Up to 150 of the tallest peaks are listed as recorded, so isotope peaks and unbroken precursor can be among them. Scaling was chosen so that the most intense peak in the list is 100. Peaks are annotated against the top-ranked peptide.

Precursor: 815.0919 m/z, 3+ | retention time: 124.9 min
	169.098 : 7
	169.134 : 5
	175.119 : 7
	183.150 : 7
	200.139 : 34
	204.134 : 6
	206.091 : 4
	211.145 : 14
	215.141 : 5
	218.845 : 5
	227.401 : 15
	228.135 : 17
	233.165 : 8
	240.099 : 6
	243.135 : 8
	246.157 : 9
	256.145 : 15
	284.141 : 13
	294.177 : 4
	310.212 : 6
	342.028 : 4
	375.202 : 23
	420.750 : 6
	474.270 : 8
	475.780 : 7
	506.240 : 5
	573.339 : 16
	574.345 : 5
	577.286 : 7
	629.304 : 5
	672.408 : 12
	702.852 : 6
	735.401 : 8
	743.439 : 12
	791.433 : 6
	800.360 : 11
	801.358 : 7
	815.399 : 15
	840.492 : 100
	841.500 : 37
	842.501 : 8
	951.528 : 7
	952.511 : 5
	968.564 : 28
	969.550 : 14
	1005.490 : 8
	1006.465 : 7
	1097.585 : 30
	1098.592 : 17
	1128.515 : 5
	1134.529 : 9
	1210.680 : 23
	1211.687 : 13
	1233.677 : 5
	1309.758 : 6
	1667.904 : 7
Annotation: 175.119 = y1 +R, 246.157 = y2 +A, 474.270 = y4 +VE, 573.339 = y5 +V, 672.408 = y6 +V, 743.439 = y7 +A, 840.492 = y8 +P, 420.750 = y8²⁺, 968.564 = y9 +Q, 1097.585 = y10 +E, 1210.680 = y11 +L, 1309.758 = y12 +V, 1667.904 = y16, 228.135 = b2 +NI, 375.202 = b3 +F, 506.240 = b4 +M, 577.286 = b5 +A, 1005.490 = b10, 1134.529 = b11 +E, 951.528 = y9-NH3, 475.780 = y9-H2O²⁺, 200.139 = a2, 169.098 = int. PA, 215.141 = int. LE-CO, 243.135 = int. LE, 574.345 = y5 M+1, 841.500 = y8 M+1, 842.501 = y8 M+2, 1098.592 = y10 M+1, 1211.687 = y11 M+1
Peptide call: NIFMAAQSAAEVLEQPAVVVEAR
Confidence in the match: confident, 99%
PTMs: none
Elemental formula: C107H175N29O34S
Precursor error: -1.6 ppm
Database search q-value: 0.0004

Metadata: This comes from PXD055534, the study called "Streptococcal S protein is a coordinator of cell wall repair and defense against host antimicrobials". Sample from Streptococcus pneumoniae D39. Experimental condition: strain: D39; material: cell lysate; medium: C+Y medium; time: exponential phase (OD600 0.2); extract: GFP-Trap pull-down. Proteins were digested with trypsin. What were the spectra measured on? Orbitrap Exploris 480.